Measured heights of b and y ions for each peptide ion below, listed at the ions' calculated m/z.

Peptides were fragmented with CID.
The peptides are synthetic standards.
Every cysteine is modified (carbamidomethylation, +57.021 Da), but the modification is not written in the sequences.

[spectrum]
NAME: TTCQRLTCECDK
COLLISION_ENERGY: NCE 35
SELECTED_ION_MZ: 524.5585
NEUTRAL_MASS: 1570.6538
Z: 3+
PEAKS
203.103 6 "b2",
380.692 1 "b6^2+",
422.170 4 "y3",
431.216 2 "b7^2+",
491.192 9 "b4",
541.242 4 "y8^2+",
551.213 1 "y4",
605.271 13 "y9^2+",
685.286 100 "y10^2+",
711.244 5 "y5",
713.281 2 "b11^2+",
735.810 9 "y11^2+",
812.291 4 "y6"

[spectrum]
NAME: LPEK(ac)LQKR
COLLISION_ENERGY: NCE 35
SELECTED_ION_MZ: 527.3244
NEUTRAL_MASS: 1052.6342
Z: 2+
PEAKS
175.119 4 "y1",
211.144 2 "b2",
303.214 9 "y2",
312.192 2 "b5^2+",
340.187 2 "b3",
357.735 4 "y5^2+",
376.221 2 "b6^2+",
422.256 7 "y6^2+",
431.272 6 "y3",
440.269 2 "b7^2+",
470.782 100 "y7^2+",
510.292 9 "b4",
544.357 8 "y4",
623.376 3 "b5",
714.462 8 "y5",
751.435 3 "b6",
843.505 9 "y6",
879.530 6 "b7",
940.557 2 "y7"

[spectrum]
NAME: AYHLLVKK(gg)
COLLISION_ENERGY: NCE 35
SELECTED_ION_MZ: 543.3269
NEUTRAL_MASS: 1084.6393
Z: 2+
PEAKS
261.156 13 "y1",
301.205 1 "y4^2+",
372.167 31 "b3",
389.251 16 "y2",
426.277 100 "y6^2+",
485.251 21 "b4",
488.319 23 "y3",
507.808 7 "y7^2+",
598.335 16 "b5",
601.403 42 "y4",
697.403 15 "b6",
714.487 40 "y5",
825.498 3 "b7",
851.546 6 "y6"

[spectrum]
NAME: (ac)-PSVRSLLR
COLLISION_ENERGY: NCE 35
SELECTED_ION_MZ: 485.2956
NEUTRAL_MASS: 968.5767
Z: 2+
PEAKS
175.119 42 "y1",
227.103 14 "b2",
241.640 1 "b4^2+",
288.203 7 "y2",
322.714 2 "y5^2+",
326.171 5 "b3",
372.248 8 "y6^2+",
398.240 2 "b7^2+",
401.287 6 "y3",
488.319 5 "y4",
569.304 5 "b5",
644.420 2 "y5",
682.388 29 "b6",
795.472 100 "b7"

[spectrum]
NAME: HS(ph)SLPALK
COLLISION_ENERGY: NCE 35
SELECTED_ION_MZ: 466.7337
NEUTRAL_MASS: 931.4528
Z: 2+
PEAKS
147.113 14 "y1",
260.197 15 "y2",
301.620 3 "b5^2+",
305.065 14 "b2",
331.234 6 "y3",
392.097 3 "b3",
393.681 2 "b7^2+",
428.287 100 "y4",
505.181 44 "b4",
541.371 7 "y5",
602.233 2 "b5",
628.403 31 "y6",
673.271 32 "b6",
786.355 32 "b7",
795.401 24 "y7"

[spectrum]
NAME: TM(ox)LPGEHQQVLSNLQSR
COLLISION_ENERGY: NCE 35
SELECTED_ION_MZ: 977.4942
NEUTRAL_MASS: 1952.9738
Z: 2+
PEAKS
362.174 2 "b3",
390.210 2 "y3",
503.294 3 "y4",
617.337 6 "y5",
645.291 3 "b6",
655.352 4 "y11^2+",
704.369 22 "y6",
719.873 1 "y12^2+",
748.384 2 "y13^2+",
782.350 6 "b7",
796.911 100 "y14^2+",
817.453 22 "y7",
846.922 3 "b15^2+",
853.453 34 "y15^2+",
910.409 5 "b8",
916.521 11 "y8",
926.970 2 "y16^2+",
1038.467 5 "b9",
1044.580 14 "y9",
1137.536 11 "b10",
1172.638 17 "y10",
1250.620 11 "b11",
1309.697 18 "y11",
1337.652 2 "b12",
1438.740 2 "y12",
1451.695 2 "b13",
1495.761 3 "y13",
1564.779 2 "b14",
1592.814 12 "y14",
1692.837 2 "b15"

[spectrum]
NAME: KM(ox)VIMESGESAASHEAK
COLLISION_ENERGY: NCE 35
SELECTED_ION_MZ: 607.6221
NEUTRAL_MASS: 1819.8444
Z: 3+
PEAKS
218.150 14 "y2",
244.649 2 "b4^2+",
276.138 5 "b2",
286.145 6 "y5^2+",
310.169 1 "b5^2+",
321.664 9 "y6^2+",
347.193 6 "y3",
357.182 9 "y7^2+",
374.690 2 "b6^2+",
375.206 3 "b3",
400.698 18 "y8^2+",
418.206 3 "b7^2+",
446.717 3 "b8^2+",
484.251 16 "y4",
488.290 15 "b4",
493.731 12 "y10^2+",
511.238 6 "b9^2+",
537.247 23 "y11^2+",
554.754 14 "b10^2+",
571.283 55 "y5",
590.273 30 "b11^2+",
601.768 35 "y12^2+",
619.331 12 "b5",
625.791 5 "b12^2+",
642.321 58 "y6",
667.288 10 "y13^2+",
669.307 3 "b13^2+",
713.358 26 "y7",
723.830 12 "y14^2+",
737.837 9 "b14^2+",
748.373 23 "b6",
773.364 25 "y15^2+",
800.390 49 "y8",
802.358 85 "b15^2+",
835.405 9 "b7",
837.877 40 "b16^2+",
846.882 100 "y16^2+",
892.427 11 "b8",
929.432 7 "y9",
986.454 9 "y10",
1021.469 14 "b9",
1073.486 7 "y11",
1108.501 5 "b10",
1179.538 3 "b11",
1202.528 2 "y12",
1250.576 2 "b12",
1337.608 1 "b13"

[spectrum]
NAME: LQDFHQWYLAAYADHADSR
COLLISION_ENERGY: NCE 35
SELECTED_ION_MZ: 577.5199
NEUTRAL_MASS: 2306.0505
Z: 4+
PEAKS
242.150 5 "b2",
262.151 17 "y2",
293.141 2 "y5^2+",
357.177 2 "b3",
385.185 1 "b6^2+",
386.173 1 "y7^2+",
397.191 2 "y11^3+",
448.215 1 "y4",
467.704 4 "y8^2+",
478.225 3 "b7^2+",
503.223 13 "y9^2+",
504.245 2 "b4",
538.741 15 "y10^2+",
556.258 4 "y14^3+",
559.756 10 "b8^2+",
585.274 1 "y5",
595.283 12 "y11^2+",
616.298 5 "b9^2+",
641.304 2 "b5",
650.968 9 "y16^3+",
651.817 11 "b10^2+",
676.815 12 "y12^2+",
682.643 4 "b17^3+",
687.336 3 "b11^2+",
689.310 100 "y17^3+",
700.301 2 "y6",
731.996 5 "y18^3+",
769.363 4 "b6",
771.338 3 "y7",
833.884 2 "y14^2+",
955.442 2 "b7",
1118.505 2 "b8"

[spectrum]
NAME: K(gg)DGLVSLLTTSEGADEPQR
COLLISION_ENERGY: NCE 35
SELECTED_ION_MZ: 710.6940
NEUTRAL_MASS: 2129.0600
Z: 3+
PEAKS
303.178 2 "y2",
314.177 1 "b5^2+",
358.172 2 "b2",
400.230 75 "y3",
414.235 1 "b7^2+",
415.194 2 "b3",
451.204 2 "y8^2+",
470.777 5 "b8^2+",
494.720 3 "y9^2+",
521.301 7 "b9^2+",
528.278 3 "b4",
529.273 40 "y4",
545.244 5 "y10^2+",
571.824 6 "b10^2+",
595.768 10 "y11^2+",
615.340 11 "b11^2+",
627.346 13 "b5",
644.300 40 "y5",
652.310 8 "y12^2+",
679.862 31 "b12^2+",
714.378 1 "b6",
715.337 2 "y6",
743.891 11 "b14^2+",
752.368 4 "y14^2+",
772.358 74 "y7",
801.404 30 "b15^2+",
801.902 39 "y15^2+",
827.462 11 "b7",
858.444 1 "y16^2+",
865.926 100 "b16^2+",
901.401 21 "y8",
914.452 3 "b17^2+",
940.546 13 "b8",
978.481 19 "b18^2+",
988.433 13 "y9",
1041.594 5 "b9",
1089.481 7 "y10",
1142.642 4 "b10",
1190.528 4 "y11",
1229.674 1 "b11"

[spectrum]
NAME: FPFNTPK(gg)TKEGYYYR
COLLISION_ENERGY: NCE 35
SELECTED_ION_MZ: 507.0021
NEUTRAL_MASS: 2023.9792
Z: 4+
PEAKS
175.119 1 "y1",
245.128 6 "b2",
251.126 3 "y3^2+",
326.828 1 "y7^3+",
332.658 2 "y4^2+",
338.182 11 "y2",
360.510 1 "y8^3+",
392.197 3 "b3",
435.559 3 "b10^3+",
441.223 3 "y9^3+",
454.566 3 "b11^3+",
473.743 84 "b7^2+",
489.738 6 "y7^2+",
501.246 14 "y3",
540.261 16 "y8^2+",
545.271 1 "y12^3+",
563.275 3 "b13^3+",
588.314 44 "b9^2+",
594.293 30 "y13^3+",
607.287 10 "b5",
626.644 100 "y14^3+",
652.835 2 "b10^2+",
661.330 5 "y9^2+",
664.309 2 "y4",
681.346 3 "b11^2+",
704.340 1 "b6",
709.857 33 "y10^2+",
721.330 7 "y5",
760.381 5 "y11^2+",
762.878 5 "b12^2+",
817.402 6 "y12^2+",
850.373 2 "y6",
890.936 1 "y13^2+"

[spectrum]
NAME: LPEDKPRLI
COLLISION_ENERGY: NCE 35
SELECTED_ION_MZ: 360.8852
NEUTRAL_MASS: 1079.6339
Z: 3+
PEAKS
249.674 2 "y4^2+",
313.721 2 "y5^2+",
340.187 1 "b3",
371.235 3 "y6^2+",
435.756 5 "y7^2+",
475.277 2 "b8^2+",
484.282 100 "y8^2+",
498.340 3 "y4"

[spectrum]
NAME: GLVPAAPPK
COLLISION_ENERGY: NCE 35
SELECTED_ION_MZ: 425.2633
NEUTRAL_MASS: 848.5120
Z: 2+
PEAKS
171.113 10 "b2",
270.181 41 "b3",
290.676 33 "y6^2+",
340.211 23 "y7^2+",
341.218 6 "y3",
412.255 1 "y4",
509.308 6 "b6",
580.345 100 "y6",
679.414 8 "y7"

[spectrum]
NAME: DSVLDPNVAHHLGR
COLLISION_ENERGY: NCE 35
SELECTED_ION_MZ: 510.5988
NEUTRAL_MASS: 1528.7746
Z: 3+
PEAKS
175.119 3 "y1",
203.066 4 "b2",
302.135 10 "b3",
415.219 7 "b4",
452.249 3 "y8^2+",
482.283 4 "y4",
500.775 54 "y9^2+",
530.246 4 "b5",
558.289 45 "y10^2+",
614.831 100 "y11^2+",
619.342 1 "y5",
649.828 4 "b12^2+",
664.365 25 "y12^2+",
678.339 1 "b13^2+"